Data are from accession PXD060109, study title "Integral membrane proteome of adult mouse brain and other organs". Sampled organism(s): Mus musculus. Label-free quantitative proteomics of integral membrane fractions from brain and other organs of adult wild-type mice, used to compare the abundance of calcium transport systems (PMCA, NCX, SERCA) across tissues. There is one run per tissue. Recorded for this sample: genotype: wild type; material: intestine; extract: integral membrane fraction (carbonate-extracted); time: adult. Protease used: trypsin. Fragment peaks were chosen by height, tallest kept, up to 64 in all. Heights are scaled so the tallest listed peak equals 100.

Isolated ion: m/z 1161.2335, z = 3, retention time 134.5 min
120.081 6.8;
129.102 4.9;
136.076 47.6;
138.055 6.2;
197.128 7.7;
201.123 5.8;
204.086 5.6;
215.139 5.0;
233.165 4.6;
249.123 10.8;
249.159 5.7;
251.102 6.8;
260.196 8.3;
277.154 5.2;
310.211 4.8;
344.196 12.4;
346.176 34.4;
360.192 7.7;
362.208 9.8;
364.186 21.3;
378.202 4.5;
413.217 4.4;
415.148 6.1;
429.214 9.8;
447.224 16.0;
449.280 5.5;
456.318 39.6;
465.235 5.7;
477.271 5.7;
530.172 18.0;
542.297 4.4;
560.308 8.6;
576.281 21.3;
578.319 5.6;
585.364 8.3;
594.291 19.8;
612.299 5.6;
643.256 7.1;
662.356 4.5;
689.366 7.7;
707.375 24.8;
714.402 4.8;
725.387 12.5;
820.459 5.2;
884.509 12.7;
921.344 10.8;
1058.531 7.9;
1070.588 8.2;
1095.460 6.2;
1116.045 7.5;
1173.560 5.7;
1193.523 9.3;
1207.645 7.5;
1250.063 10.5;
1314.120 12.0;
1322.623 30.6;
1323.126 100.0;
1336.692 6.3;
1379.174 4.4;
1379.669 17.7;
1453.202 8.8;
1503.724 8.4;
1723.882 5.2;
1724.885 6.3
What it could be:
1) LSYLTFIPSDDDIYDC[Carbamidomethyl]KVEHWGLEEPVLK - high
Mods: carbamidomethylation on C16; Theoretical neutral mass: 3480.6799 Da; Intensity explained: 57%; Cleavages seen: 15 of 28; Precursor neutral mass: 3480.679 Da; Order not shown by the fragments: L1-S2, P8-D15, C16-V18, G22-L23, P26-V27, L28-K29
Explained peaks: 136.076 (Imm-Y), 456.318 (y4), 346.176 (b3-18), 1322.623 (y22^2), 707.375 (b6-18), 364.186 (b3), 530.172 (int(PSDDD)), 884.509 (y8), 725.387 (b6), 344.196 (int(LTF-18)), 249.123 (int(TF)), 362.208 (int(LTF)), 560.308 (b5-18), 585.364 (y5), 260.196 (y2), 1070.588 (y9), 360.192 (int(YLT-18)), 197.128 (int(PV)), 1207.645 (y10), 643.256 (int(PSDDDI)), 251.102 (int(SY)), 120.081 (Imm-F), 1336.692 (y11), 1724.885 (y14+i), 415.148 (int(PSDD)), 201.123 (b2), 465.235 (int(SYLT)), 249.159 (int(YL-28)), 477.271 (b4), 578.319 (b5), 820.459 (b7-18), 1723.882 (y14), 277.154 (int(YL)), 215.139 (int(LT)), 129.102 (y1-18), 714.402 (y6), 310.211 (int(PVL)), 378.202 (int(YLT))